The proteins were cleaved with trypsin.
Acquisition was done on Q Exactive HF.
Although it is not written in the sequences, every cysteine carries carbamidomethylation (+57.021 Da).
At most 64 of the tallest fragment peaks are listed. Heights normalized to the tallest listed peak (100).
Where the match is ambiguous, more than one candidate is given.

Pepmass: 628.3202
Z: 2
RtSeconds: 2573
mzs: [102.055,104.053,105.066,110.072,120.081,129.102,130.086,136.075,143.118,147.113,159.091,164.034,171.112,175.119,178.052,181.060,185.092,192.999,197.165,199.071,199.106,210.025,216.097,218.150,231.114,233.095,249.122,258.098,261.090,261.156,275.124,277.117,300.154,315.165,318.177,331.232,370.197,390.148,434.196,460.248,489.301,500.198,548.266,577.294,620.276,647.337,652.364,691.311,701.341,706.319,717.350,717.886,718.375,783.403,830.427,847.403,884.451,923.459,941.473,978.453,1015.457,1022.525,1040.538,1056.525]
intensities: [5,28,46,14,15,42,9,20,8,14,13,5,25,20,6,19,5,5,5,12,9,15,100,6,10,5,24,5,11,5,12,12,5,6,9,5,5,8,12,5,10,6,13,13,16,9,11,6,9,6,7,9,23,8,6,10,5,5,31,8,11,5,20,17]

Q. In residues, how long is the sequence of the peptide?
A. Peptide length = 12 residues.

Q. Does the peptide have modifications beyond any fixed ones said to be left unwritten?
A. No, none.

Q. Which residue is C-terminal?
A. Lysine, K.

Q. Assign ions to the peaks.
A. 216.097 = b2, 129.102 = y1-H2O, 941.473 = y9, 104.053 = imm(M), 136.075 = imm(Y), 1040.538 = y10, 147.113 = y1, 199.071 = b2-NH3, 652.364 = y6, 489.301 = y5, 130.086 = y1-NH3, 783.403 = y7, 315.165 = b3, 218.150 = y2, 884.451 = y8, 331.232 = y3, 1022.525 = y10-H2O, 923.459 = y9-H2O

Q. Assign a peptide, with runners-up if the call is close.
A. SQVGTMYGTLAK
Reliability: 99%

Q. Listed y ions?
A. y1, y2, y3, y5, y6, y7, y8, y9 and y10.

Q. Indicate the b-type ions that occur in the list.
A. b2 and b3.